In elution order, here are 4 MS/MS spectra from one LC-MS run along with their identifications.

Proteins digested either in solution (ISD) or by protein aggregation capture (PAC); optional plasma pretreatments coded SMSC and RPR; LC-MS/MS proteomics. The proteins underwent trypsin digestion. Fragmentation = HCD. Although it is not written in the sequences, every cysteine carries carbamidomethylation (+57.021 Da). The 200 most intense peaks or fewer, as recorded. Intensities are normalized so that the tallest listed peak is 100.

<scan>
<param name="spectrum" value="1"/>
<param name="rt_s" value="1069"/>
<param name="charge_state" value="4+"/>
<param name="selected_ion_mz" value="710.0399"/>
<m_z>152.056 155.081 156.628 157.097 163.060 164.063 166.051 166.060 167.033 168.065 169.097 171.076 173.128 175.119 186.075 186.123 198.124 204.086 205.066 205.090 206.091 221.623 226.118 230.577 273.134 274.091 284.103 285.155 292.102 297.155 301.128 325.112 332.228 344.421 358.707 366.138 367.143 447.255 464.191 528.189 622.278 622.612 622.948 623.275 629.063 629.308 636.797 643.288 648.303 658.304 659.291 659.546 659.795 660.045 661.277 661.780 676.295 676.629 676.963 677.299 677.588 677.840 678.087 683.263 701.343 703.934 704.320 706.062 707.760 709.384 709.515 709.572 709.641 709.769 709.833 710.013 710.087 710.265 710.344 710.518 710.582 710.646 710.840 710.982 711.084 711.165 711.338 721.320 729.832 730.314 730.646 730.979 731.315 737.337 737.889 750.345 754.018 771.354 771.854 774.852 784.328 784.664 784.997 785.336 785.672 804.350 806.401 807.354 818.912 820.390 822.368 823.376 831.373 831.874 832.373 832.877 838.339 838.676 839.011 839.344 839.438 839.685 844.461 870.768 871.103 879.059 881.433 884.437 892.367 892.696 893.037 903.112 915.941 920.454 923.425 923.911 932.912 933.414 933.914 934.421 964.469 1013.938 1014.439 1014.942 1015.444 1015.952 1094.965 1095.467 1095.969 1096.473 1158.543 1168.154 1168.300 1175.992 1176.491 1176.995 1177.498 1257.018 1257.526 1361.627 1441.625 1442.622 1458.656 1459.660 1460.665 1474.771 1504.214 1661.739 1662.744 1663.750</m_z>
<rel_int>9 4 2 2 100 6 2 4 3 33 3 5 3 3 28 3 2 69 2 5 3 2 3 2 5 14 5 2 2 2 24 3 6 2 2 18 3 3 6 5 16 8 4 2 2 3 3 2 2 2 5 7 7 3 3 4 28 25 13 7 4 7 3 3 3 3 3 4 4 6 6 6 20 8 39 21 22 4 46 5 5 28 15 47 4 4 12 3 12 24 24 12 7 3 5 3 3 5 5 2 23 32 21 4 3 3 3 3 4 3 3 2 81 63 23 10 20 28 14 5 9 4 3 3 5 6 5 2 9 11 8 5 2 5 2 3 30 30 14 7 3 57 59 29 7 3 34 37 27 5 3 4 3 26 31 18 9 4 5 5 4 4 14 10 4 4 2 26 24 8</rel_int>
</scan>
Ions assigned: 332.228 (y3+) | 447.255 (y4+) | 881.433 (y8+) | 1158.543 (y10+) | 648.303 (y11++) | 301.128 (b2+) | 464.191 (b3+) | 806.401 (y7-H2O+) | 273.134 (a2+) | 168.065 (oxonium HexNAc-2H2O) | 186.075 (oxonium HexNAc-H2O) | 204.086 (oxonium HexNAc) | 366.138 (oxonium HexHexNAc) | 528.189 (oxonium Hex2HexNAc) | 622.278 (Y2+++) | 676.295 (Y3+++) | 729.832 (Y0++) | 730.314 (Y4+++) | 784.328 (Y5+++) | 831.373 (Y1++) | 932.912 (Y2++) | 1013.938 (Y3++) | 1094.965 (Y4++) | 1175.992 (Y5++) | 1458.656 (Y0+) | 1661.739 (Y1+) | 186.123 (internal-GK) | 205.090 (oxonium HexNAc 13C) | 367.143 (oxonium HexHexNAc 13C) | 622.612 (Y2+++ 13C) | 622.948 (Y2+++ 13C2) | 676.629 (Y3+++ 13C) | 676.963 (Y3+++ 13C2) | 677.299 (Y3+++ 13C3) | 730.646 (Y4+++ 13C) | 730.979 (Y4+++ 13C2) | 731.315 (Y4+++ 13C3) | 784.664 (Y5+++ 13C) | 784.997 (Y5+++ 13C2) | 785.336 (Y5+++ 13C3) | 831.874 (Y1++ 13C) | 832.373 (Y1++ 13C2) | 832.877 (Y1++ 13C3) | 933.414 (Y2++ 13C) | 933.914 (Y2++ 13C2) | 934.421 (Y2++ 13C3) | 1014.439 (Y3++ 13C) | 1014.942 (Y3++ 13C2) | 1015.444 (Y3++ 13C3) | 1095.467 (Y4++ 13C) | 1095.969 (Y4++ 13C2) | 1096.473 (Y4++ 13C3) | 1176.491 (Y5++ 13C) | 1176.995 (Y5++ 13C2) | 1177.498 (Y5++ 13C3) | 1459.660 (Y0+ 13C) | 1460.665 (Y0+ 13C2) | 1662.744 (Y1+ 13C) | 1663.750 (Y1+ 13C2)
Potential peptides:
  YHYNGTFEDGKK plus an N-glycan near 1378 Da; its composition is open, fairly high, 90%

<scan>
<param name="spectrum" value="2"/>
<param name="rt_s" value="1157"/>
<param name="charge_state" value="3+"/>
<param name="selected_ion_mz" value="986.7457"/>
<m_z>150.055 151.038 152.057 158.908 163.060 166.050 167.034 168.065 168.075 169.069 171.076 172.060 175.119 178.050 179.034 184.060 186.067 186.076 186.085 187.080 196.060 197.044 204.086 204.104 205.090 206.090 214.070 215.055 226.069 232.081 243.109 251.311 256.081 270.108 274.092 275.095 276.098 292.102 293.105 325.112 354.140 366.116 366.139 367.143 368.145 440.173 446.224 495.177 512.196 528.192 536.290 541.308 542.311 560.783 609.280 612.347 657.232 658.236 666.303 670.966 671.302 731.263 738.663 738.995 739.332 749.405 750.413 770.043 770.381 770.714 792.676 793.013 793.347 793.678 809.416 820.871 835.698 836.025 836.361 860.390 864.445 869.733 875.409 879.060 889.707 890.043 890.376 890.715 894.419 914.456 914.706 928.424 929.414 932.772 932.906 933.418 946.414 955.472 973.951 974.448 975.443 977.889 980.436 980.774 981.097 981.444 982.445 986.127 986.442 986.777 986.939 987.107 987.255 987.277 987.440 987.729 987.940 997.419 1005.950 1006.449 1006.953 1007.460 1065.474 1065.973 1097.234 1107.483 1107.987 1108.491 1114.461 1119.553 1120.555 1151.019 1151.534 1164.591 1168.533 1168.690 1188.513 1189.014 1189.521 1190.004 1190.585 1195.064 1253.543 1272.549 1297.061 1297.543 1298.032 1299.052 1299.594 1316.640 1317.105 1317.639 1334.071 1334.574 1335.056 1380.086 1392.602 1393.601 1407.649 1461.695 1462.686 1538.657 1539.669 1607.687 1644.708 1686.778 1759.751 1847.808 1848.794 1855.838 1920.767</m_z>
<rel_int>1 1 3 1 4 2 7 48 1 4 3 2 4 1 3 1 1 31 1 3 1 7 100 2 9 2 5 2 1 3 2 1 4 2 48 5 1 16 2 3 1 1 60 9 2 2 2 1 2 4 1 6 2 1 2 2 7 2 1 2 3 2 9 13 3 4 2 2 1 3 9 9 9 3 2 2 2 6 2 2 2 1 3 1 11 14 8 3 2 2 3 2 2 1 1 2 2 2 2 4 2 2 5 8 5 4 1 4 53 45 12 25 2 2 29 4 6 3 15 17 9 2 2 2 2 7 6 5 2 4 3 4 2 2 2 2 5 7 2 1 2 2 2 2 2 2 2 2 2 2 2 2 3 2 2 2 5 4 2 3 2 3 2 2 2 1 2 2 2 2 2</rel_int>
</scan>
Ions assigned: 175.119 (y1+) | 541.308 (y5+) | 612.347 (y6+) | 749.405 (y7+) | 1119.553 (y11+) | 1190.585 (y12+) | 820.871 (y16++) | 609.280 (y18+++) | 243.109 (b4+) | 168.065 (oxonium HexNAc-2H2O) | 186.076 (oxonium HexNAc-H2O) | 204.086 (oxonium HexNAc) | 274.092 (oxonium NeuAc-H2O) | 292.102 (oxonium NeuAc) | 366.139 (oxonium HexHexNAc) | 657.232 (oxonium HexHexNAcNeuAc) | 670.966 (Y0+++) | 738.663 (Y1+++) | 1005.950 (Y0++) | 1107.483 (Y1++) | 186.085 (internal-GQ) | 169.069 (oxonium HexNAc-2H2O 13C) | 187.080 (oxonium HexNAc-H2O 13C) | 205.090 (oxonium HexNAc 13C) | 275.095 (oxonium NeuAc-H2O 13C) | 276.098 (oxonium NeuAc-H2O 13C2) | 293.105 (oxonium NeuAc 13C) | 367.143 (oxonium HexHexNAc 13C) | 368.145 (oxonium HexHexNAc 13C2) | 542.311 (y5+ 13C) | 658.236 (oxonium HexHexNAcNeuAc 13C) | 671.302 (Y0+++ 13C) | 738.995 (Y1+++ 13C) | 739.332 (Y1+++ 13C2) | 750.413 (y7+ 13C) | 1006.449 (Y0++ 13C) | 1006.953 (Y0++ 13C2) | 1007.460 (Y0++ 13C3) | 1107.987 (Y1++ 13C) | 1108.491 (Y1++ 13C2) | 1120.555 (y11+ 13C)
Potential peptides:
  GAGGQSM(+15.99)SEAPTGDHAPAPTR with O-linked sugar of composition HexNAc1Hex1NeuAc2 (+947.323 Da) (unlocalised), fairly high, 90%

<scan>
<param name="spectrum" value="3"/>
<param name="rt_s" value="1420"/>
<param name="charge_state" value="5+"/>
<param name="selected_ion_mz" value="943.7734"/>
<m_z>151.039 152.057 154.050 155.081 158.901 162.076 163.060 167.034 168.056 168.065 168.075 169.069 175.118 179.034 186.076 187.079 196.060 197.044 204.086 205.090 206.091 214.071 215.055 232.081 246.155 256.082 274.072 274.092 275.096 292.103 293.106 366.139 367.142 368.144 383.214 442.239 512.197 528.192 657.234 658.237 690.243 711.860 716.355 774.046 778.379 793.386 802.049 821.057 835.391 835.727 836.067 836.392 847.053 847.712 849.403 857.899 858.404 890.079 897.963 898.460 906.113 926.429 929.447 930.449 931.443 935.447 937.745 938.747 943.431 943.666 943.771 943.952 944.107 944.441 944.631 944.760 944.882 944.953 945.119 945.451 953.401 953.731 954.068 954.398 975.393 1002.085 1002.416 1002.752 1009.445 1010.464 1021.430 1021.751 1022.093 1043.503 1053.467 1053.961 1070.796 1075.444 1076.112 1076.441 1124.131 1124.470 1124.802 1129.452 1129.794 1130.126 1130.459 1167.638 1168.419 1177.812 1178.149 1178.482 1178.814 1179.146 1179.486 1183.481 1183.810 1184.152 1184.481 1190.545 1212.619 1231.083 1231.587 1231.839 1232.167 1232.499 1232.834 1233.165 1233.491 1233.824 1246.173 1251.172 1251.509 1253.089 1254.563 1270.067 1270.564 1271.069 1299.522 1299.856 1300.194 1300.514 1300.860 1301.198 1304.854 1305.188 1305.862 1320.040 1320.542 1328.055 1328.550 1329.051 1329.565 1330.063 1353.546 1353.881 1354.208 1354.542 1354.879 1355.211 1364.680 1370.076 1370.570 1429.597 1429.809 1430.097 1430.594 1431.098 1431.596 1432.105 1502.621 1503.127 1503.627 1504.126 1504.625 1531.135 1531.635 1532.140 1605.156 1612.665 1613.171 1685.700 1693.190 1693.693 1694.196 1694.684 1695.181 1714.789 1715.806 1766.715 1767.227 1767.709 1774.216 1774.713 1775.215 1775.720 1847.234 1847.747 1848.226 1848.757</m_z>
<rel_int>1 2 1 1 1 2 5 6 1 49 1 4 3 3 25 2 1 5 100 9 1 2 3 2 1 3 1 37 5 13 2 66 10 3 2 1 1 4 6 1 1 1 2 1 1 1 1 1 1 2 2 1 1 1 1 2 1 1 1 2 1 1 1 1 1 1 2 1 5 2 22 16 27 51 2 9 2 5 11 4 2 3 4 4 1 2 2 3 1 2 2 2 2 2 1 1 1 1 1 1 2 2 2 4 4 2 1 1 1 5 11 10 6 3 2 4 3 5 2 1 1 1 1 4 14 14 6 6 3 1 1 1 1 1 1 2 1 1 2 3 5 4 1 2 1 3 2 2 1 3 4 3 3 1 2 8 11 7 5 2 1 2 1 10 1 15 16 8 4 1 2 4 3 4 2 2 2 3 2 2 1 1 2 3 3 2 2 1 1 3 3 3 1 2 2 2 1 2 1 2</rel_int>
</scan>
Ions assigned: 175.118 (y1+) | 246.155 (y2+) | 383.214 (y3+) | 793.386 (y6+) | 1714.789 (y15+) | 857.899 (y15++) | 1009.445 (y18++) | 168.065 (oxonium HexNAc-2H2O) | 186.076 (oxonium HexNAc-H2O) | 204.086 (oxonium HexNAc) | 274.092 (oxonium NeuAc-H2O) | 292.103 (oxonium NeuAc) | 366.139 (oxonium HexHexNAc) | 512.197 (oxonium HexHexNAcFuc) | 528.192 (oxonium Hex2HexNAc) | 657.234 (oxonium HexHexNAcNeuAc) | 953.401 (Y1+++) | 1002.085 (Y1+Fuc+++) | 1328.055 (Y0++) | 1429.597 (Y1++) | 1502.621 (Y1+Fuc++) | 1531.135 (Y2++) | 1693.190 (Y4++) | 1774.216 (Y5++) | 943.771 (precursor^5) | 155.081 (internal-GP) | 169.069 (oxonium HexNAc-2H2O 13C) | 187.079 (oxonium HexNAc-H2O 13C) | 205.090 (oxonium HexNAc 13C) | 206.091 (oxonium HexNAc 13C2) | 275.096 (oxonium NeuAc-H2O 13C) | 293.106 (oxonium NeuAc 13C) | 367.142 (oxonium HexHexNAc 13C) | 368.144 (oxonium HexHexNAc 13C2) | 658.237 (oxonium HexHexNAcNeuAc 13C) | 858.404 (y15++ 13C) | 953.731 (Y1+++ 13C) | 954.068 (Y1+++ 13C2) | 954.398 (Y1+++ 13C3) | 1002.416 (Y1+Fuc+++ 13C) | 1002.752 (Y1+Fuc+++ 13C2) | 1328.550 (Y0++ 13C) | 1329.051 (Y0++ 13C2) | 1430.097 (Y1++ 13C) | 1430.594 (Y1++ 13C2) | 1431.098 (Y1++ 13C3) | 1503.127 (Y1+Fuc++ 13C) | 1503.627 (Y1+Fuc++ 13C2) | 1504.126 (Y1+Fuc++ 13C3) | 1531.635 (Y2++ 13C) | 1532.140 (Y2++ 13C2) | 1693.693 (Y4++ 13C) | 1694.196 (Y4++ 13C2) | 1694.684 (Y4++ 13C3) | 1715.806 (y15+ 13C) | 1774.713 (Y5++ 13C) | 1775.215 (Y5++ 13C2) | 1775.720 (Y5++ 13C3)
Potential peptides:
  FCN(+2059.73)ESMGDCGPTGLAQHCHLHAR, fairly high, 90%
Molecular formula: C186H292N42O92S4

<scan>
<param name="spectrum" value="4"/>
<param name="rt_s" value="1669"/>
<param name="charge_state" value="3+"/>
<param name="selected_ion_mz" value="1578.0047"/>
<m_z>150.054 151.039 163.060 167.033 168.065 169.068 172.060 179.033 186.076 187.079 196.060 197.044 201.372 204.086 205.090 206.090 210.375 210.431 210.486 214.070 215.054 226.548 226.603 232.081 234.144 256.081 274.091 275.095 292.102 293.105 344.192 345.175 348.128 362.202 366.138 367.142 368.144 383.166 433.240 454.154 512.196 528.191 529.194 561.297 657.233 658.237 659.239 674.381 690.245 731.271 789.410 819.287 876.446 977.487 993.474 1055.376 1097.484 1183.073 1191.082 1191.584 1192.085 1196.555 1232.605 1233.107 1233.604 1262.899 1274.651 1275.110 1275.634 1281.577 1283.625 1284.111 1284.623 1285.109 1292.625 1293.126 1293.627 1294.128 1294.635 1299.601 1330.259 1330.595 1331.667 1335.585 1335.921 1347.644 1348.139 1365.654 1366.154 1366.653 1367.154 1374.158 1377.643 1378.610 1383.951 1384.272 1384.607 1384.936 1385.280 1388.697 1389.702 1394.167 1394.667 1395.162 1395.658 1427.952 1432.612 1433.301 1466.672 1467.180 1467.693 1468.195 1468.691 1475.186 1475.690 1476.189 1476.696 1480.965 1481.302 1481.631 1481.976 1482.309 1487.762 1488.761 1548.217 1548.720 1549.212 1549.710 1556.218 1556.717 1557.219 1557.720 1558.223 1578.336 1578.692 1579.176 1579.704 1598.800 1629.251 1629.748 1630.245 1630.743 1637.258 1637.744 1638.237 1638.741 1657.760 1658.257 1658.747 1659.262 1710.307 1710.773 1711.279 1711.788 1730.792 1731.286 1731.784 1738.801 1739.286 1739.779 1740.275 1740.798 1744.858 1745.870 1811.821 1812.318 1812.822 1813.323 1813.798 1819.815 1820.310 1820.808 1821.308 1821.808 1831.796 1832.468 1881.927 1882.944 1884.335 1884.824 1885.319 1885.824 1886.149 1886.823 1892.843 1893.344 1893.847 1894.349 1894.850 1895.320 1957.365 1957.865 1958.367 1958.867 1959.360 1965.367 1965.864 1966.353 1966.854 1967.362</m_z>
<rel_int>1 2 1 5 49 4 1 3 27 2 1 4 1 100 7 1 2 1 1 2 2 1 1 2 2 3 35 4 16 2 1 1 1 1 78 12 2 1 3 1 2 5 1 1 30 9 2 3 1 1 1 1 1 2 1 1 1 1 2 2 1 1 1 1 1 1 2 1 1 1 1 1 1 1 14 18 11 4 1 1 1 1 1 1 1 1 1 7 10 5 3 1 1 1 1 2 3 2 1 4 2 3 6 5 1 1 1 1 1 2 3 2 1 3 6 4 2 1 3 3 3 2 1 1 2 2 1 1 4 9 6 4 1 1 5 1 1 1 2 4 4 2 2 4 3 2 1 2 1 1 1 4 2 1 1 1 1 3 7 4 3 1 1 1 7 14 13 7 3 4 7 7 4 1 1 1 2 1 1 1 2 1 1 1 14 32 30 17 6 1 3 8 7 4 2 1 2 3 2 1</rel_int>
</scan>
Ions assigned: 234.144 (y2+) | 362.202 (y3+) | 433.240 (y4+) | 561.297 (y5+) | 674.381 (y6+) | 876.446 (y8+) | 977.487 (y9+) | 1274.651 (y12+) | 1331.667 (y13+) | 1388.697 (y14+) | 1487.762 (y15+) | 1881.927 (y18+) | 344.192 (y3-H2O+) | 168.065 (oxonium HexNAc-2H2O) | 186.076 (oxonium HexNAc-H2O) | 204.086 (oxonium HexNAc) | 274.091 (oxonium NeuAc-H2O) | 292.102 (oxonium NeuAc) | 366.138 (oxonium HexHexNAc) | 512.196 (oxonium HexHexNAcFuc) | 528.191 (oxonium Hex2HexNAc) | 657.233 (oxonium HexHexNAcNeuAc) | 1191.082 (Y0++) | 1292.625 (Y1++) | 1365.654 (Y1+Fuc++) | 1394.167 (Y2++) | 1467.180 (Y2+Fuc++) | 1475.186 (Y3++) | 1556.218 (Y4++) | 169.068 (oxonium HexNAc-2H2O 13C) | 187.079 (oxonium HexNAc-H2O 13C) | 205.090 (oxonium HexNAc 13C) | 275.095 (oxonium NeuAc-H2O 13C) | 293.105 (oxonium NeuAc 13C) | 367.142 (oxonium HexHexNAc 13C) | 368.144 (oxonium HexHexNAc 13C2) | 529.194 (oxonium Hex2HexNAc 13C) | 658.237 (oxonium HexHexNAcNeuAc 13C) | 659.239 (oxonium HexHexNAcNeuAc 13C2) | 1191.584 (Y0++ 13C) | 1192.085 (Y0++ 13C2) | 1293.126 (Y1++ 13C) | 1293.627 (Y1++ 13C2) | 1294.128 (Y1++ 13C3) | 1366.154 (Y1+Fuc++ 13C) | 1366.653 (Y1+Fuc++ 13C2) | 1367.154 (Y1+Fuc++ 13C3) | 1389.702 (y14+ 13C) | 1394.667 (Y2++ 13C) | 1395.162 (Y2++ 13C2) | 1395.658 (Y2++ 13C3) | 1467.693 (Y2+Fuc++ 13C) | 1468.195 (Y2+Fuc++ 13C2) | 1468.691 (Y2+Fuc++ 13C3) | 1475.690 (Y3++ 13C) | 1476.189 (Y3++ 13C2) | 1476.696 (Y3++ 13C3) | 1488.761 (y15+ 13C) | 1556.717 (Y4++ 13C) | 1557.219 (Y4++ 13C2) | 1557.720 (Y4++ 13C3) | 1882.944 (y18+ 13C)
Potential peptides:
  NN(+2350.83)ATVHEQVGGPSLTSDLQAQSK, fairly high, 90%
Molecular formula: C188H307N37O103